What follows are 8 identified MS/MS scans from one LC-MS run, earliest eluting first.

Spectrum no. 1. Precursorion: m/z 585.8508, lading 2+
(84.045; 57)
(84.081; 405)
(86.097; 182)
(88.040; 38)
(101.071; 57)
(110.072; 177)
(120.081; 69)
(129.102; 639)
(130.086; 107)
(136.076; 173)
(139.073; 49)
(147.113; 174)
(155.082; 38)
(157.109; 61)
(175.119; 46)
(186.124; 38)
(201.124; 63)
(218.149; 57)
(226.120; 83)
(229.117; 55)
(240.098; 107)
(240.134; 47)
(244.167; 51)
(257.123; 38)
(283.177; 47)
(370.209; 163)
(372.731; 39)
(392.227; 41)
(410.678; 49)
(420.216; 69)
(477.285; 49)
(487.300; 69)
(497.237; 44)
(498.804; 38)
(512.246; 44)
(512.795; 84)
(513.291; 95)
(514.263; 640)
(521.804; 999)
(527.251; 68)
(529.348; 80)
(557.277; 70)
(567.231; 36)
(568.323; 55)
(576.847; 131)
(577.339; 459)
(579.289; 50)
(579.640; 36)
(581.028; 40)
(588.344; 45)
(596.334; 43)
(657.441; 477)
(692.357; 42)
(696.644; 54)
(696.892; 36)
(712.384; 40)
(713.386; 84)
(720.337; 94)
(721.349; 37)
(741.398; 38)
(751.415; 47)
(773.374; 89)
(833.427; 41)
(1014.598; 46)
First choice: RIEDLRVAAK
How sure: 98%
Alternative assignments: none
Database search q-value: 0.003
From protein: Ubinuclein-2 (Ubn2, Q80WC1)
Taxon: Mus musculus
Assigned peaks:
| m/z | ion |
|---|---|
| 84.045 | immonium E-H2O |
| 84.081 | immonium K-NH3 |
| 86.097 | immonium L/I |
| 88.040 | immonium D |
| 129.102 | y1-H2O+ |
| 130.086 | y1-NH3+ |
| 147.113 | y1+ |
| 201.124 | y2-NH3+ |
| 218.149 | y2+ |
| 392.227 | b6++ |
| 477.285 | b8++ |
| 497.237 | b4-NH3+ |
| 512.795 | b9++ |
| 514.263 | b4+ |
| 576.847 | parent-H2O++ |
| 577.339 | parent-NH3++ |
| 657.441 | y6+ |
| 1014.598 | y9+ |
Probable co-eluting peptide: RQTNGYLNGYTPSRK [z=3] - y4+ 487.300, b5+ 557.277, y5+ 588.344, y6+ 751.415, b7+ 833.427

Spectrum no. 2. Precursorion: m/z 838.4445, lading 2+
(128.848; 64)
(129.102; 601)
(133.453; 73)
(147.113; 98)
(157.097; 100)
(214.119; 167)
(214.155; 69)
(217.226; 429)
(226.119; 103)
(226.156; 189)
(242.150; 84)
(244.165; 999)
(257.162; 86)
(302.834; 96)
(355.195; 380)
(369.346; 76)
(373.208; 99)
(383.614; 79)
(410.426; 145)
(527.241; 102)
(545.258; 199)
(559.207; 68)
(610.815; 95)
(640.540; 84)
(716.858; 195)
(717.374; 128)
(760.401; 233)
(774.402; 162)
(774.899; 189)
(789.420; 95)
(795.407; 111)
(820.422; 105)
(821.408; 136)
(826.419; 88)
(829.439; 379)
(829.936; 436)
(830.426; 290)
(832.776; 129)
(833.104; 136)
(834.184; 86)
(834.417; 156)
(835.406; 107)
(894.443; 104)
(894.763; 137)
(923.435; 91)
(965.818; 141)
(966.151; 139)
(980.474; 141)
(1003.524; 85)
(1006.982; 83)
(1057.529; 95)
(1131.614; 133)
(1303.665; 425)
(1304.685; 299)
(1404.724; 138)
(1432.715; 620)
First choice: GVGASGSFRLAKGDEPK
How sure: 99%
Alternative assignments: none
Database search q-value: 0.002
Assigned peaks:
| m/z | ion |
|---|---|
| 129.102 | a2+ |
| 147.113 | y1+ |
| 157.097 | b2+ |
| 214.119 | b3+ |
| 226.156 | y2-H2O+ |
| 244.165 | y2+ |
| 257.162 | internal AKG |
| 355.195 | y3-H2O+ |
| 373.208 | y3+ |
| 527.241 | y5-H2O+ |
| 545.258 | y5+ |
| 716.858 | b15++ |
| 760.401 | y15++ |
| 829.439 | parent-H2O++ |
| 829.936 | parent-NH3++ |
| 1003.524 | b11+ |
| 1131.614 | b12+ |
| 1303.665 | b14+ |
| 1304.685 | y12+ |
| 1404.724 | a15+ |
| 1432.715 | b15+ |

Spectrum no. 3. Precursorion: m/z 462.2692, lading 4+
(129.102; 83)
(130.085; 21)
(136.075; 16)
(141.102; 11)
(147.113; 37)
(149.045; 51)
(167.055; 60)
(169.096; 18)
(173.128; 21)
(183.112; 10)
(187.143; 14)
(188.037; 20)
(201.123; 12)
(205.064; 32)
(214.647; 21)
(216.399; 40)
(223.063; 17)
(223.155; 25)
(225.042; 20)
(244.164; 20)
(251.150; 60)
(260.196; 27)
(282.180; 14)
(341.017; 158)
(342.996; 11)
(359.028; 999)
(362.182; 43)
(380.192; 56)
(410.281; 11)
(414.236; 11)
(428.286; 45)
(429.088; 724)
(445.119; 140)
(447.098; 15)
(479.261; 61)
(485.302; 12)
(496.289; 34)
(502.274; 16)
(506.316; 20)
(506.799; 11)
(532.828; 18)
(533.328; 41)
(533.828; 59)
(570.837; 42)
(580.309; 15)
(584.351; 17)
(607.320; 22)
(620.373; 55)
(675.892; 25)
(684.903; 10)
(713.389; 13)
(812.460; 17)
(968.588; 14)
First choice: HLEVQVEVREAKPALK
How sure: 99%
Alternative assignments: none
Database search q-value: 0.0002
From protein: Band 4.1-like protein 2 (Epb41l2, O70318)
Taxon: Mus musculus
Assigned peaks:
| m/z | ion |
|---|---|
| 129.102 | y1-H2O+ |
| 130.085 | y1-NH3+ |
| 147.113 | y1+ |
| 214.647 | y4++ |
| 223.155 | a2+ |
| 251.150 | b2+ |
| 260.196 | y2+ |
| 362.182 | b3-H2O+ |
| 380.192 | b3+ |
| 428.286 | y4+ |
| 479.261 | b4+ |
| 506.316 | y9++ |
| 570.837 | y10++ |
| 607.320 | b5+ |
| 620.373 | y11++ |
| 675.892 | y12-NH3++ |

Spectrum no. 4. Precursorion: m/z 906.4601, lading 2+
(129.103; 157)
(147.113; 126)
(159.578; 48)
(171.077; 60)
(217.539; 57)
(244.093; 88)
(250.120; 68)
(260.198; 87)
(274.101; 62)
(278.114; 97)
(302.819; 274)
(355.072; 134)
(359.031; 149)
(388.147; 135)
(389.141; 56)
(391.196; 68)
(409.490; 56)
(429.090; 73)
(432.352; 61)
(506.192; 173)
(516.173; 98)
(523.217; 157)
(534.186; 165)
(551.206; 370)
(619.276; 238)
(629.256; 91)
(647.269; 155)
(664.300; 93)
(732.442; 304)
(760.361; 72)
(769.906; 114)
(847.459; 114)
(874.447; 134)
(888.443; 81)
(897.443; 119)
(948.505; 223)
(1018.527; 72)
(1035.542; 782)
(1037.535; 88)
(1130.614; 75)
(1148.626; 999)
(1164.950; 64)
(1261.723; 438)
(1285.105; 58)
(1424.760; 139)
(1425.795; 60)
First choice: GSENYILSTDTRSQLK
How sure: 99%
Alternative assignments: none
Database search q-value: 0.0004
From protein: Transcription initiation factor TFIID subunit 4B (Taf4b, G5E8Z2)
Taxon: Mus musculus
Assigned peaks:
| m/z | ion |
|---|---|
| 129.103 | y1-H2O+ |
| 147.113 | y1+ |
| 244.093 | internal EN |
| 250.120 | internal NY-CO |
| 260.198 | y2+ |
| 274.101 | b3+ |
| 278.114 | internal NY |
| 388.147 | b4+ |
| 391.196 | internal NYI |
| 523.217 | a5+ |
| 534.186 | b5-NH3+ |
| 551.206 | b5+ |
| 647.269 | b6-NH3+ |
| 664.300 | b6+ |
| 732.442 | y6+ |
| 760.361 | b7-NH3+ |
| 769.906 | y13++ |
| 847.459 | y7+ |
| 897.443 | parent-H2O++ |
| 948.505 | y8+ |
| 1018.527 | y9-NH3+ |
| 1035.542 | y9+ |
| 1130.614 | y10-H2O+ |
| 1148.626 | y10+ |
| 1261.723 | y11+ |
| 1424.760 | y12+ |

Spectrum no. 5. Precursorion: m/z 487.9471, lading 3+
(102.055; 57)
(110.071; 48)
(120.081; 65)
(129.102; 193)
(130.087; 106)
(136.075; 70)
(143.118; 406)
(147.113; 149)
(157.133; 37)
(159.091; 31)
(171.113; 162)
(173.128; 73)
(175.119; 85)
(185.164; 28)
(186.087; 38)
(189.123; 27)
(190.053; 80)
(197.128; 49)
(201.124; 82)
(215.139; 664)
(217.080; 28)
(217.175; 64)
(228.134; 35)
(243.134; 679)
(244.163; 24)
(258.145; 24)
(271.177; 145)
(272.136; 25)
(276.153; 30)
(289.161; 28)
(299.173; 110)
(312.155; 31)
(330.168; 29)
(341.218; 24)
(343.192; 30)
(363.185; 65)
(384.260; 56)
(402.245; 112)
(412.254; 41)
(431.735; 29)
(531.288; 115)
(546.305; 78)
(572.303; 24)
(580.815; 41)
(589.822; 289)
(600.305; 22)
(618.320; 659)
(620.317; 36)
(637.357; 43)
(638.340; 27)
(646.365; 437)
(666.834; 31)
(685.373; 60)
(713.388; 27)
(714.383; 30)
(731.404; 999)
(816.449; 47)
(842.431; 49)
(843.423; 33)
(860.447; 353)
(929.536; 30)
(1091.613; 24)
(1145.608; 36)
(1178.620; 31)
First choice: AVLSSLSRTALSEK
How sure: 90%
Alternative assignments: none
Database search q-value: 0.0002
From protein: HECT domain E3 ubiquitin protein ligase 4 (Hectd4, E9Q2E4)
Taxon: Mus musculus
Assigned peaks:
| m/z | ion |
|---|---|
| 102.055 | immonium E |
| 129.102 | y1-H2O+ |
| 130.087 | y1-NH3+ |
| 143.118 | a2+ |
| 147.113 | y1+ |
| 171.113 | b2+ |
| 258.145 | y2-H2O+ |
| 276.153 | y2+ |
| 312.155 | internal LSE-H2O |
| 330.168 | internal LSE |
| 363.185 | y3+ |
| 546.305 | y10++ |
| 580.815 | y11-H2O++ |
| 589.822 | y11++ |
| 637.357 | y12-H2O++ |
| 646.365 | y12++ |
| 1091.613 | y10+ |
Probable co-eluting peptide: IEISELNR [z=2] - y1+ 175.119, b2+ 243.134, y2+ 289.161, y3+ 402.245, y4+ 531.288, y5+ 618.320, b6+ 685.373, y6+ 731.404, y7+ 860.447

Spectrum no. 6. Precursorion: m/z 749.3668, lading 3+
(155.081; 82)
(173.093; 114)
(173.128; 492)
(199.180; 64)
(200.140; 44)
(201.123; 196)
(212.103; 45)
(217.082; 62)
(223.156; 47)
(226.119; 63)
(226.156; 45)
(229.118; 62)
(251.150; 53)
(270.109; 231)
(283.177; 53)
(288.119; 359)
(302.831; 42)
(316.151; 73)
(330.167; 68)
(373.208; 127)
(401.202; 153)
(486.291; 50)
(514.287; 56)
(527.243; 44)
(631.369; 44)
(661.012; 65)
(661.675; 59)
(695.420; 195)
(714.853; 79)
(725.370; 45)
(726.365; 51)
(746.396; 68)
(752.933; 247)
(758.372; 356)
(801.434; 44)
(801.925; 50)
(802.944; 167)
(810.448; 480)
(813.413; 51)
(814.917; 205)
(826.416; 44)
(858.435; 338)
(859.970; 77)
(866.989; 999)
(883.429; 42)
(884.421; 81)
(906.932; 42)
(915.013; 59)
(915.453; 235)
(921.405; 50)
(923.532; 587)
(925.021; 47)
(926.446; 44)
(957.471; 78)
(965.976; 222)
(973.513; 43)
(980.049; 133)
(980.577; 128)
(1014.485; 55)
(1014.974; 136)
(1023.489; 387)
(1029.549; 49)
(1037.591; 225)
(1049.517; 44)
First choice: SLDTNSLSSQFMAYIEQRR
How sure: 90%
Alternative assignments: none
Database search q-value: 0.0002
From protein: DISP complex protein LRCH3 (Lrch3, Q8BVU0)
Taxon: Mus musculus
Assigned peaks:
| m/z | ion |
|---|---|
| 173.128 | a2+ |
| 201.123 | b2+ |
| 316.151 | b3+ |
| 330.167 | internal LDT |
| 714.853 | y11++ |
| 758.372 | y12++ |
| 814.917 | y13++ |
| 858.435 | y14++ |
| 906.932 | y15-NH3++ |
| 915.453 | y15++ |
| 957.471 | y16-NH3++ |
| 965.976 | y16++ |
| 1014.485 | y17-H2O++ |
| 1014.974 | y17-NH3++ |
| 1023.489 | y17++ |
| 1049.517 | y8-NH3+ |

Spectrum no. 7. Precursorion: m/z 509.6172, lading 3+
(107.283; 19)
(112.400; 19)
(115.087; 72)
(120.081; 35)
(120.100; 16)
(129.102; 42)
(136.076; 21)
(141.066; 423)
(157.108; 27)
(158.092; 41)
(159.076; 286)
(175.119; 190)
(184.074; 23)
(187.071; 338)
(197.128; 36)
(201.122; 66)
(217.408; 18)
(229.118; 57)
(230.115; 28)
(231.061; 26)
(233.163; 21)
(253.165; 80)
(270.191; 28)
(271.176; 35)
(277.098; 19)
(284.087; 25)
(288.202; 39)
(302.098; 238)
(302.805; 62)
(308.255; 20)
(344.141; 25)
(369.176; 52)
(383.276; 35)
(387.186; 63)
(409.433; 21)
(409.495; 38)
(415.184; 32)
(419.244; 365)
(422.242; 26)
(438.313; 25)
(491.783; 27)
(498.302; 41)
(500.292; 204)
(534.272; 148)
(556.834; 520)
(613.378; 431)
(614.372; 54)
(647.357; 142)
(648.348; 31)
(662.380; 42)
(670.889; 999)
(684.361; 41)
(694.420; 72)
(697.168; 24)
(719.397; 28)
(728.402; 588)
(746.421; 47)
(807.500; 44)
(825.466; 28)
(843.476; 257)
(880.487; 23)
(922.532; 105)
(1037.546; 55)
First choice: ADDLLRPVLDMLR
How sure: 99%
Alternative assignments: none
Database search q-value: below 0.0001
From protein: A-kinase anchoring protein 17A (Akap17a, A0AAA9WW07)
Taxon: Mus musculus
Assigned peaks:
| m/z | ion |
|---|---|
| 157.108 | y1-H2O+ |
| 158.092 | y1-NH3+ |
| 159.076 | a2+ |
| 175.119 | y1+ |
| 187.071 | b2+ |
| 197.128 | internal PV |
| 201.122 | internal DL-CO |
| 229.118 | internal DL |
| 231.061 | internal DD |
| 270.191 | y2-H2O+ |
| 271.176 | y2-NH3+ |
| 284.087 | b3-H2O+ |
| 288.202 | y2+ |
| 302.098 | b3+ |
| 383.276 | internal LLR |
| 387.186 | a4+ |
| 415.184 | b4+ |
| 419.244 | y3+ |
| 422.242 | y7++ |
| 491.783 | y8-NH3++ |
| 498.302 | internal DLLR |
| 500.292 | y8++ |
| 534.272 | y4+ |
| 556.834 | y9++ |
| 613.378 | y10++ |
| 647.357 | y5+ |
| 662.380 | y11-NH3++ |
| 670.889 | y11++ |
| 684.361 | b6+ |
| 719.397 | y12-H2O++ |
| 728.402 | y12++ |
| 746.421 | y6+ |
| 825.466 | y7-H2O+ |
| 843.476 | y7+ |
| 880.487 | b8+ |

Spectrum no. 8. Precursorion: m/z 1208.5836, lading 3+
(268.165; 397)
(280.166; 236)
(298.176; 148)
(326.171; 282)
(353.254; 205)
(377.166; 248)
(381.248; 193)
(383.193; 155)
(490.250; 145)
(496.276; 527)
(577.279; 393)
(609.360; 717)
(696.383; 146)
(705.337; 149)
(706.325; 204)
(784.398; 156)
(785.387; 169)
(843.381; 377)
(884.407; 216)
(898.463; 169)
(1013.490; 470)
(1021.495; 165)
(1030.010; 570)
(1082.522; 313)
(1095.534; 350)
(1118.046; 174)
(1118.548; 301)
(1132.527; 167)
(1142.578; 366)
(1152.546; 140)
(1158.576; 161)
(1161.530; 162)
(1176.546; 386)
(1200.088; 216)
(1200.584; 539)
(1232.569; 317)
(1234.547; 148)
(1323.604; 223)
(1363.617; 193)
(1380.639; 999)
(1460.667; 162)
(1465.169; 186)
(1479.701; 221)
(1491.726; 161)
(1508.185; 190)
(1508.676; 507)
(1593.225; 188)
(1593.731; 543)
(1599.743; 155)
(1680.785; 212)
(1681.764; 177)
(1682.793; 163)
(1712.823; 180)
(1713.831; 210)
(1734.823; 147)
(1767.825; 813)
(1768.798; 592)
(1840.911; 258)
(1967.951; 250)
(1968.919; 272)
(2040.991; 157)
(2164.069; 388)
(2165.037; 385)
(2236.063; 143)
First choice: LDPLGISCVNFDDAPVTVSSNVGFYGLHESDLDK
How sure: 99%
Alternative assignments: none
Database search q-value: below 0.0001
From protein: 2-oxoglutarate dehydrogenase complex component E1 (Ogdh, Z4YJV4)
Taxon: Mus musculus
Assigned peaks:
| m/z | ion |
|---|---|
| 268.165 | internal PLG |
| 298.176 | a3+ |
| 326.171 | b3+ |
| 381.248 | internal PLGI |
| 383.193 | internal DPLG |
| 490.250 | y4+ |
| 496.276 | b5+ |
| 577.279 | y5+ |
| 609.360 | b6+ |
| 696.383 | b7+ |
| 706.325 | y6+ |
| 843.381 | y7+ |
| 884.407 | y16++ |
| 898.463 | b9+ |
| 1013.490 | y9+ |
| 1082.522 | y20++ |
| 1118.046 | y21++ |
| 1118.548 | y21++ isotope |
| 1176.546 | y10+ |
| 1323.604 | y11+ |
| 1363.617 | y25++ |
| 1380.639 | y12+ |
| 1460.667 | b14+ |
| 1479.701 | y13+ |
| 1508.185 | y28++ |
| 1508.676 | y28++ isotope |
| 1593.225 | y30++ |
| 1593.731 | y14+ |
| 1680.785 | y15+ |
| 1767.825 | y16+ |
| 1967.951 | y18+ |
| 2164.069 | y20+ |

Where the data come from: Origin (species): Mus musculus. Recorded for this sample: strain: NRAS-mutated mouse melanoma cells; material: cultured melanoma cells; medium: HAM F-12 with 10% fetal bovine serum; extract: anti-ARAF immunoprecipitation, on-bead tryptic digest. Digestion: trypsin. The measurements used Q Exactive HF-X as the mass spectrometer and HCD for fragmentation.